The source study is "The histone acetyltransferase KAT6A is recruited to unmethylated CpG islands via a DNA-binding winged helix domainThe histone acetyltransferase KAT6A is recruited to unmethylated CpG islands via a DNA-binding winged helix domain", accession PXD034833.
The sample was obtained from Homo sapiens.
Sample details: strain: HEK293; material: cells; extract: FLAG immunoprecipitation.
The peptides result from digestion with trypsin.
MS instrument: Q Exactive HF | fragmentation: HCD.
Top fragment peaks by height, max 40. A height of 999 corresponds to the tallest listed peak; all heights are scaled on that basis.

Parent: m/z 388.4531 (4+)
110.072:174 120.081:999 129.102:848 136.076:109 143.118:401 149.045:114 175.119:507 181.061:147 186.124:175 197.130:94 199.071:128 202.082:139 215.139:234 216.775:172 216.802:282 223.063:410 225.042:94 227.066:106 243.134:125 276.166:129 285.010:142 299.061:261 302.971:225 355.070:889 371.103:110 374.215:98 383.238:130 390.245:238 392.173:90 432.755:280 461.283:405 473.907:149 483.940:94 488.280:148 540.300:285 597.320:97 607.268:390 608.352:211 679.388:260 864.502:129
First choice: IEDNSQGKAFASKR
Confidence: 99%
Other possibilities: none
Modified residues: none | Monoisotopic mass: 1549.7849 Da | Explained intensity: 38% | Bond coverage: 9 of 13 | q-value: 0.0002 | Protein match: Transcription factor E2F7 (E2F7, Q96AV8) | Residues: 456-469 | Neutral mass: 1549.783 Da | Residues whose order the peaks leave open: I1-E2, S5-Q6, G7-K8, S12-K13
Fragment matches: 120.08 = Imm-F; 175.12 = y1; 215.14 = a2; 243.13 = b2; 390.25 = y3; 432.76 = y8++; 461.28 = y4; 540.30 = y10++; 597.32 = y11++; 608.35 = y5; 679.39 = y6; 864.50 = y8